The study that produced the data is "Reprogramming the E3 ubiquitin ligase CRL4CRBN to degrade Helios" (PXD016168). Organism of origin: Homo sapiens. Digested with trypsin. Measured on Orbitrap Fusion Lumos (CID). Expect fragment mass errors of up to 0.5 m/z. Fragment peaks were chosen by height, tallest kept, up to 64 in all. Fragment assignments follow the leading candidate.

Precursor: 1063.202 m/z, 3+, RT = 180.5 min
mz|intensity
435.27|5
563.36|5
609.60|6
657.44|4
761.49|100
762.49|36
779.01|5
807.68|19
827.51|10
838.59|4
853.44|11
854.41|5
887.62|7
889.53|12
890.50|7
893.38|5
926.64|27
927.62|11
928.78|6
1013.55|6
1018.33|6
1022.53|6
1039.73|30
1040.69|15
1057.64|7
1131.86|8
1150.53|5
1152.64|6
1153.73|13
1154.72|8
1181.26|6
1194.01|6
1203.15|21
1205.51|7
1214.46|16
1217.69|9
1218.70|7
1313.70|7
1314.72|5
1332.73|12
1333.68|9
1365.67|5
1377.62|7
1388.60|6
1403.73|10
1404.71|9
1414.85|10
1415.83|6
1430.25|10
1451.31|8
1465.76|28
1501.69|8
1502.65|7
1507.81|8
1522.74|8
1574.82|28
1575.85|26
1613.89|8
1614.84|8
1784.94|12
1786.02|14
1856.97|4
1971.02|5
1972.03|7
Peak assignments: 435.27 -> y3 +FIR | 563.36 -> y5 +GA | 761.49 -> y7 +PT | 889.53 -> y8 +Q | 1057.64 -> y10 +PA | 1217.69 -> y11 +C(cam) | 609.60 -> y11^2+ | 1332.73 -> y12 +D | 1403.73 -> y13 +A | 1613.89 -> y15 +PI | 807.68 -> y15^2+ | 887.62 -> y16^2+ +C(cam) | 1131.86 -> y20^2+ | 1181.26 -> y21^2+ +V | 827.51 -> b5 | 926.64 -> b6 +V | 1039.73 -> b7 +L | 1153.73 -> b8 +N | 1313.70 -> b9 +C(cam) | 657.44 -> b9^2+ | 1414.85 -> b10 +T | 1574.82 -> b11 +C(cam) | 1784.94 -> b13 +PI | 1971.02 -> b15 +AD | 1214.46 -> b19^2+ | 1856.97 -> y17-H2O | 762.49 -> y7 M+1 | 890.50 -> y8 M+1 | 927.62 -> b6 M+1 | 1040.69 -> b7 M+1 | 1154.72 -> b8 M+1 | 1218.70 -> y11 M+1 | 1333.68 -> y12 M+1 | 1404.71 -> y13 M+1 | 1415.83 -> b10 M+1 | 1575.85 -> b11 M+1 | 1614.84 -> y15 M+1 | 1786.02 -> b13 M+1 | 1972.03 -> b15 M+1
Shortlist:
1. (tmt)-IEQNLVLNC(cam)TC(cam)PIADC(cam)PAQPTGAFIR, 0.99
Molecular formula: C134[13C]4H224N37[15N]O42S3
Theoretical neutral mass: 3186.5827 Da
Matched intensity: 73%
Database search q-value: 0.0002
Taxon: Homo sapiens
Stretches of unproven order: I1-L5, P12-I13, P17-A18, P20-T21, G22-A23, F24-R26